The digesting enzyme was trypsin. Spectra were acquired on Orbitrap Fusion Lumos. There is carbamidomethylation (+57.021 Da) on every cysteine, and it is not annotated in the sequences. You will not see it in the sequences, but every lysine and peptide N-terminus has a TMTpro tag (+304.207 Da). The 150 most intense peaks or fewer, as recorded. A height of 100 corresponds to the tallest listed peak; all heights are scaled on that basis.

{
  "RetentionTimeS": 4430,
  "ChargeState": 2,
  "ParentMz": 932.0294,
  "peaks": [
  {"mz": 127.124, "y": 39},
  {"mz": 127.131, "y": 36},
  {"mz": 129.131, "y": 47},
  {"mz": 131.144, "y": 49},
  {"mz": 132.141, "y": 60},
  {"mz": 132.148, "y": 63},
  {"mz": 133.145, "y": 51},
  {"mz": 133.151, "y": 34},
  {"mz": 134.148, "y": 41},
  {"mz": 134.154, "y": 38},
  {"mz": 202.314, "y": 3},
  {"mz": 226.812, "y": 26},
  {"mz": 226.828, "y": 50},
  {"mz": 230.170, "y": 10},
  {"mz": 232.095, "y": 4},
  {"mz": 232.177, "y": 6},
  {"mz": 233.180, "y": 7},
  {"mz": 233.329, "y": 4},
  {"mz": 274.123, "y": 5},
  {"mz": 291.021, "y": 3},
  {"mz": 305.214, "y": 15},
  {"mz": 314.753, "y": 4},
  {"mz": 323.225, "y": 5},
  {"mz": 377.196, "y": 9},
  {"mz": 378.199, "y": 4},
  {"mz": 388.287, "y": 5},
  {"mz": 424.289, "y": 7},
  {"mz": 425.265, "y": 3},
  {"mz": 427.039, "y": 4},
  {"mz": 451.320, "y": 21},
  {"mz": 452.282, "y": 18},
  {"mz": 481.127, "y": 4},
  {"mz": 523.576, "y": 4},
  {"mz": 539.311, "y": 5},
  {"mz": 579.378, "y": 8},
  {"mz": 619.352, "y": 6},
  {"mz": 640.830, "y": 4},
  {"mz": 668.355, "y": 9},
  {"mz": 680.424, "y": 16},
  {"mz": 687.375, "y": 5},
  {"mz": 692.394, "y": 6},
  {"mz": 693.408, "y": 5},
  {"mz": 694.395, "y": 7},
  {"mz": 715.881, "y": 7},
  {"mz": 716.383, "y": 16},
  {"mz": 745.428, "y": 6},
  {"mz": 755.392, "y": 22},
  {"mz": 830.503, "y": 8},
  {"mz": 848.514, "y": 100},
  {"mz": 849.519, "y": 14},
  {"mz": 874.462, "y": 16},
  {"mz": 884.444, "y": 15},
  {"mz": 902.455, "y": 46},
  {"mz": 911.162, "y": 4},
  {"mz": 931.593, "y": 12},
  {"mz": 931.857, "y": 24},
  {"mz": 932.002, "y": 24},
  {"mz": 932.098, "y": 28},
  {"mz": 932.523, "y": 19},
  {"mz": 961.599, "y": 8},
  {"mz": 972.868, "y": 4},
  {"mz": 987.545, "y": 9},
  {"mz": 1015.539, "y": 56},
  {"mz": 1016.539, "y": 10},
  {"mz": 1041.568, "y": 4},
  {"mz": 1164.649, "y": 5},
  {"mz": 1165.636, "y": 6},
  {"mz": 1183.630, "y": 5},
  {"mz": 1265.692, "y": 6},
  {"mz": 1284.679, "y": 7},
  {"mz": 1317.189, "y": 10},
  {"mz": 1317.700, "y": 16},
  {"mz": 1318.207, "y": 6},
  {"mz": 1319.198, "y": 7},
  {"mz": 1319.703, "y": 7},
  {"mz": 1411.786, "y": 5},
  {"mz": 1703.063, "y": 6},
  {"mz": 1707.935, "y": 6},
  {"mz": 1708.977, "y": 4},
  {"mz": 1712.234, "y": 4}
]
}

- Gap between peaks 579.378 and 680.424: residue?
  The step is 101.046; threonine (T) has residue mass 101.048 and matches it.

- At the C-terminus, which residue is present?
  Lysine, i.e. K.

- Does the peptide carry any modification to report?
  No, none.

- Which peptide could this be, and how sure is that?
  FSESFIPATQK (prob. 0.99)

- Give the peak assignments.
  tag reporter 127.124, tag reporter 127.131, tag reporter 129.131, tag reporter 131.144, tag reporter 132.141, tag reporter 132.148, tag reporter 133.145, tag reporter 133.151, tag reporter 134.148, tag reporter 134.154, intact tag 305.214, a1 424.289, y1 451.320, b1 452.282, b2 539.311, y2 579.378, b3 668.355, y3 680.424, b4 755.392, y5-H2O 830.503, y5 848.514, y5+i 849.519, a5 874.462, b5-H2O 884.444, b5 902.455, y6 961.599, a6 987.545, b6 1015.539, b6+i 1016.539, b8 1183.630, b9 1284.679, y10 1411.786